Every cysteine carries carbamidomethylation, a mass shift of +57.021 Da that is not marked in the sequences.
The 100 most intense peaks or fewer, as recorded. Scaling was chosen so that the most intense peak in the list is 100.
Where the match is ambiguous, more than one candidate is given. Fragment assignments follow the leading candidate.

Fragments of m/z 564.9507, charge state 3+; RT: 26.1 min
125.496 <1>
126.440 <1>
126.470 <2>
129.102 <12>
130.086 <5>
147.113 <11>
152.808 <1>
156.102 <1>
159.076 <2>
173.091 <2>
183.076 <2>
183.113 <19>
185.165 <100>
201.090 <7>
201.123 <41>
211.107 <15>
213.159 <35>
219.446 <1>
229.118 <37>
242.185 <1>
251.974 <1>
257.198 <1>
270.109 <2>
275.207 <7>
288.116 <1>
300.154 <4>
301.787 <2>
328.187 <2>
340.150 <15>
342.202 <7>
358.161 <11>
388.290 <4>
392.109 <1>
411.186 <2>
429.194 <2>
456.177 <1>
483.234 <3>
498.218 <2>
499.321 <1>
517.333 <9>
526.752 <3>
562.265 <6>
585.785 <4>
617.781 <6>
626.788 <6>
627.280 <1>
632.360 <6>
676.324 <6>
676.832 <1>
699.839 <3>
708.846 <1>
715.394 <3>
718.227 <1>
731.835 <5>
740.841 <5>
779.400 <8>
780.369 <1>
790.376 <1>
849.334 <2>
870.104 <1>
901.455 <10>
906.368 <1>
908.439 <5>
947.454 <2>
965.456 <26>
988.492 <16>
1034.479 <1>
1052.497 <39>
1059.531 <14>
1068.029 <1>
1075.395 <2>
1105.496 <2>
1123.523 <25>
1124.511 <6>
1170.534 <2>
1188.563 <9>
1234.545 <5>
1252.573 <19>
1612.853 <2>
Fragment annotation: 129.102 y1-H2O, 130.086 y1-NH3, 147.113 y1, 159.076 internal AS, 185.165 a2, 201.123 internal VE-CO, 211.107 internal VE-H2O, 213.159 b2, 229.118 internal VE, 242.185 internal LK, 257.198 y2-H2O, 270.109 internal EAS-H2O, 275.207 y2, 288.116 internal EAS, 300.154 internal VEA, 328.187 internal VEV, 340.150 internal EVE-H2O, 342.202 b3, 358.161 internal EVE, 388.290 y3, 392.109 internal EM[Oxidation]D, 483.234 y8++, 499.321 y4-H2O, 517.333 y4, 526.752 y9++, 562.265 y10++, 617.781 y11-H2O++, 626.788 y11++, 632.360 y5, 676.324 y12++, 676.832 y12++ isotope, 708.846 y13-CH4SO++, 715.394 y6-CH4SO, 731.835 y13-H2O++, 740.841 y13++, 779.400 y6, 790.376 y14++, 901.455 y8-CH4SO, 908.439 y7, 947.454 y8-H2O, 965.456 y8, 988.492 y9-CH4SO, 1034.479 y9-H2O, 1052.497 y9, 1059.531 y10-CH4SO, 1123.523 y10, 1234.545 y11-H2O, 1252.573 y11
Interpretation: LVEVEASGEM[Oxidation]DELKK
Probability correct: 99%
Modifications: oxidation on M10; Calculated monoisotopic mass: 1691.8288 Da; Intensity explained: 87%; Backbone bonds with an ion: 14 of 14; Source protein: histidine kinase (SMACR_00616, A0A8S8ZHC5); Taxon: Sordaria macrospora; Neutral mass: 1691.830 Da; Order taken from the database: none

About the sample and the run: Material from Sordaria macrospora was analysed. Recorded for this sample: strain: R19027 (wild type); genotype: wild type; genome: PRJNA391581; material: mycelium; time: 7 days; medium: BMM liquid medium; method: trypsin digestion, pH 8. Proteolysis was carried out with trypsin.